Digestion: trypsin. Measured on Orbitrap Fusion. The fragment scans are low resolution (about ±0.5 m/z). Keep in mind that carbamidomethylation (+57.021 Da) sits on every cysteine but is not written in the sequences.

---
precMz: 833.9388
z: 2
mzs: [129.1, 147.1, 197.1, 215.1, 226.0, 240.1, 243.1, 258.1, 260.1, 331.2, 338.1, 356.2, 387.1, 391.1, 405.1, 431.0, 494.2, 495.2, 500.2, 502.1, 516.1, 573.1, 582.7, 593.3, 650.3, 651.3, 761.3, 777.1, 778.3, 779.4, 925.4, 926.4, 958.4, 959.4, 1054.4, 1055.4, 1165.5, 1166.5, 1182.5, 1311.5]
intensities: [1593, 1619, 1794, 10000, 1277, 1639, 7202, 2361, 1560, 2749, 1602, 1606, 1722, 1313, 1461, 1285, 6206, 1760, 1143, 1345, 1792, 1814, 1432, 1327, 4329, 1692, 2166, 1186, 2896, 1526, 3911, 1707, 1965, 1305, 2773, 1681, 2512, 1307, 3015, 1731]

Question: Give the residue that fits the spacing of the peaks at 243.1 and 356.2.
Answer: Gap: 113.1 | Match: leucine or isoleucine (L/I) | Residue mass: 113.1

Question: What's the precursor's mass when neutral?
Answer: Applying (m/z − 1.00728) × 2 yields 1665.863 Da.

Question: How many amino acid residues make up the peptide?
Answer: Residue count: 14.

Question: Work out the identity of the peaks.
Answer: 215.1 -> a2, 243.1 -> b2, 494.2 -> y4, 650.3 -> y6, 925.4 -> y8, 1182.5 -> y10, 778.3 -> y7, 1054.4 -> y9, 331.2 -> y3, 1165.5 -> y10-NH3, 761.3 -> y7-NH3, 495.2 -> y4 isotope, 1311.5 -> y11, 926.4 -> y8 isotope, 651.3 -> y6 isotope, 1055.4 -> y9 isotope, 147.1 -> y1, 356.2 -> b3, 338.1 -> b3-H2O, 260.1 -> y2, 779.4 -> y7 isotope, 593.3 -> y5, 1166.5 -> y10-NH3 isotope, 226.0 -> b2-NH3

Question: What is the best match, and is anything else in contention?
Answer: EILEQEFQGVYALK
Match probability: 99%